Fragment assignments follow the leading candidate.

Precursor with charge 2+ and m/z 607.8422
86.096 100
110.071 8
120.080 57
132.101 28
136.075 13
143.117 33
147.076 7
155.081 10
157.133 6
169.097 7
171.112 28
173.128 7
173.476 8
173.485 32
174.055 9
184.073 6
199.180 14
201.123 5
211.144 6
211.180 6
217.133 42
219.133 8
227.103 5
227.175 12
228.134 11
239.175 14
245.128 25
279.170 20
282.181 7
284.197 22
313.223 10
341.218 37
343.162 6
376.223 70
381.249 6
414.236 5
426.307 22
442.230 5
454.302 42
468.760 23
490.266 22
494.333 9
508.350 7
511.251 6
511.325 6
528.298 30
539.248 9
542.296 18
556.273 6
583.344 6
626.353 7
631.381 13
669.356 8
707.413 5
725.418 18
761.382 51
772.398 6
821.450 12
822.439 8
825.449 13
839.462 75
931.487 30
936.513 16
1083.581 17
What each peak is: y1 132.101, y2 279.170, y3 376.223, y4 490.266, y7 761.382, y9 931.487, b2 171.112, b3 284.197, b4 341.218, b5 454.302, b6 511.325, b7 626.353, b8 725.418, b9 839.462, b10 936.513, b11 1083.581, b8-H2O 707.413, b9-H2O 821.450, b9-NH3 822.439, a2 143.117, a4 313.223, a5 426.307, internal LI-CO 199.180, internal PF-CO 217.133, internal LI 227.175, internal GIG 228.134, internal PF 245.128, internal GIGD 343.162, imm L/I 86.096, imm F 120.080
Candidate: GLIGIGDVNPFL
ID confidence: confident
Molecular formula: C57H91N13O16 | Backbone bonds with an ion: 10 of 11 | Order not shown by the fragments: G1-L2

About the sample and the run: Organism(s): Homo sapiens. Experimental condition: run type: fraction series; strain: SK-N-MC expressing HLA-A*02:01; material: cells; health: Ewing sarcoma; treatment: interferon gamma; dose: 100 IU/mL; time: 24 h; extract: HLA class I peptides (bb7.2 immunoprecipitation); fraction: 5. Sample preparation did not include digestion with a protease. Instrument = Orbitrap Fusion; fragmentation = HCD.